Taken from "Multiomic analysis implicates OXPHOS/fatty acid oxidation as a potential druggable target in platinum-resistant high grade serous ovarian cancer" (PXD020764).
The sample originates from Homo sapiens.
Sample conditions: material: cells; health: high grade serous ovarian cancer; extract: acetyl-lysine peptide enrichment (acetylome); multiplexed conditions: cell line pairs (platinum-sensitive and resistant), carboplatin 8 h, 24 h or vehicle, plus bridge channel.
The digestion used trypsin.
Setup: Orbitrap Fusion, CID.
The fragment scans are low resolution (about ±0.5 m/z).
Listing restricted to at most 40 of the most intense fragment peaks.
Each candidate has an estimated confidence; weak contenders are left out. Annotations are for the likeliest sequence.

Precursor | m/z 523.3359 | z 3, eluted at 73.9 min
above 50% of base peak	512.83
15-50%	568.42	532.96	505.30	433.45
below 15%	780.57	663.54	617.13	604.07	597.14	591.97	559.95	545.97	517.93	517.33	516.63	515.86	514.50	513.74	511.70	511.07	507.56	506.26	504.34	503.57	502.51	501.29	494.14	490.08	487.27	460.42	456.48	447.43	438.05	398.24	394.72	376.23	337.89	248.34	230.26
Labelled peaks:
y1	376.23
y2	433.45
y3	504.34
b2	456.48
b6	780.57
b8²⁺	532.96
b9²⁺	568.42
b10²⁺	597.14
ID: [+229.1629]-ILGPGLNK[+42.0106]AGK[+229.1629] (prob. 0.99)
Mods: a TMT 6/10/11-plex tag on the N-terminus, acetylation on K8 and a TMT 6/10/11-plex tag on K11 | Elemental formula: C66[13C]8H128N16[15N]2O18 | Precursor error: -0.3 ppm | Cleavages seen: 5 of 10 | From protein: Large ribosomal subunit protein uL1 (RPL10A, P62906) | Protein positions: 123-133 | Precursor neutral mass: 1566.986 Da